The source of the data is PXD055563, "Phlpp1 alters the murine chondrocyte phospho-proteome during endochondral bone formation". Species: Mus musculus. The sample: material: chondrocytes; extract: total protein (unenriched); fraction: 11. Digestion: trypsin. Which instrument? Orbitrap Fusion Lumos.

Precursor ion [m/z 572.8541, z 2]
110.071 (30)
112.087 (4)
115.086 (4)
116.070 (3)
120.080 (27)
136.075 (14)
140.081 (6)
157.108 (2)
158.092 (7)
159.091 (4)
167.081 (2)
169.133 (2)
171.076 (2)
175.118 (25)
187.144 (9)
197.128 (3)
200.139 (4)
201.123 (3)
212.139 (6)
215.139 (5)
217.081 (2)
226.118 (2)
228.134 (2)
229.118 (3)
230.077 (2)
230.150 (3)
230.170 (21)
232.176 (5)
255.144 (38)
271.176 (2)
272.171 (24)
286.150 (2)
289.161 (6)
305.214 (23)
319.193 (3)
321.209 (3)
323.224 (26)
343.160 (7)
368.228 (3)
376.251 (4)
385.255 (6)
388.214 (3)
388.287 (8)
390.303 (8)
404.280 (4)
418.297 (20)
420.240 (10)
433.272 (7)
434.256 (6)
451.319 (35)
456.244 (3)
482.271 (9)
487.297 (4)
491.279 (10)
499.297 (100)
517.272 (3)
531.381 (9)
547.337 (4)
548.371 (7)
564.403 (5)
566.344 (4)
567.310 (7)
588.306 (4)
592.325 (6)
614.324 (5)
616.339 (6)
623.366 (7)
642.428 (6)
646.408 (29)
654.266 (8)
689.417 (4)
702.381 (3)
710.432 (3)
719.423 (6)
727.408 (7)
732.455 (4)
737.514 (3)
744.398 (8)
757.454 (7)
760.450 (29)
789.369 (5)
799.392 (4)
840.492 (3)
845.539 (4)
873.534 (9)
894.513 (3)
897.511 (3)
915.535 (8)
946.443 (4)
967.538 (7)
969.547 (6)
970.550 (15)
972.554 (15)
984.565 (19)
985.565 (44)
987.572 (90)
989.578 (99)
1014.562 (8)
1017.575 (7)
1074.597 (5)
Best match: (tmtpro)-LLDNLPR
Est. probability: 0.50
Not ruled out: (tmtpro)-LLDNIPR (0.50)
I/L variants: identical fragment masses.
Measured neutral mass: 1143.694 Da
Marked peaks, taking the likeliest candidate: [(499.297, "y4"), (255.144, "y2-NH3"), (646.408, "b3"), (760.450, "b4"), (175.118, "y1"), (272.171, "y2"), (305.214, "intact tag"), (418.297, "b1"), (482.271, "y4-NH3"), (873.534, "b5"), (531.381, "b2"), (390.303, "a1"), (158.092, "y1-NH3"), (343.160, "int(LDN)"), (727.408, "y6"), (385.255, "y3"), (614.324, "y5"), (732.455, "a4"), (845.539, "a5"), (112.087, "immonium R-NH3"), (368.228, "y3-NH3"), (456.244, "int(LDNL)"), (157.108, "y1-H2O")]